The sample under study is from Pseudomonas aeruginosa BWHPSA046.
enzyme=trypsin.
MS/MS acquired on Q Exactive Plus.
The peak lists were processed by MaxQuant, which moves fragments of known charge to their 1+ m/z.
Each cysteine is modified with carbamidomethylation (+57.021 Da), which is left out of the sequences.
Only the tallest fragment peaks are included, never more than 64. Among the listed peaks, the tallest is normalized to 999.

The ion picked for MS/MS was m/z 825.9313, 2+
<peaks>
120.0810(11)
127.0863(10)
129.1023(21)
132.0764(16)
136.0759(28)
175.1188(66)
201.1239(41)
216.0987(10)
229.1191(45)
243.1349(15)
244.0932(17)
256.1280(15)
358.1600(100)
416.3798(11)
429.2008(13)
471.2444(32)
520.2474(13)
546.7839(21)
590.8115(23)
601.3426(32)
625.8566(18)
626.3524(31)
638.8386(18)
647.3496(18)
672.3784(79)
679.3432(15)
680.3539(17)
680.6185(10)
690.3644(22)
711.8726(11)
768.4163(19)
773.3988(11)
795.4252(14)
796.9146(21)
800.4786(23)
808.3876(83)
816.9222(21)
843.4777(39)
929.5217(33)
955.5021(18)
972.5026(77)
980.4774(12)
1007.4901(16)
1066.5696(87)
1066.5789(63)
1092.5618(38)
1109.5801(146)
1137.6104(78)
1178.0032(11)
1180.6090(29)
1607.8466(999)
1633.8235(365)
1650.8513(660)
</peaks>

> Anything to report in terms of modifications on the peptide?
Yes (carbamylation on K8).

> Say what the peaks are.
* 1650.85 = prec
* 1109.58 = y(9)
* 358.16 = b(3)
* 808.39 = b(7)
* 672.38 = y(6)
* 175.12 = y(1)
* 229.12 = b(2)
* 201.12 = a(2)
* 843.48 = y(7)
* 1092.56 = y(9)-17
* 601.34 = y(5)
* 471.24 = b(4)
* 1180.61 = y(10)
* 590.81 = y(10)^2
* 546.78 = y(9)-17^2
* 816.92 = prec-18^2
* 768.42 = y(13)^2
* 638.84 = y(11)-17^2
* 955.50 = y(8)-17
* 647.35 = y(11)^2
* 679.34 = b(6)
* 711.87 = y(12)^2

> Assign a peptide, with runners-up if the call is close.
DLELAHEK[+43.0058]AGQQLR (0.90)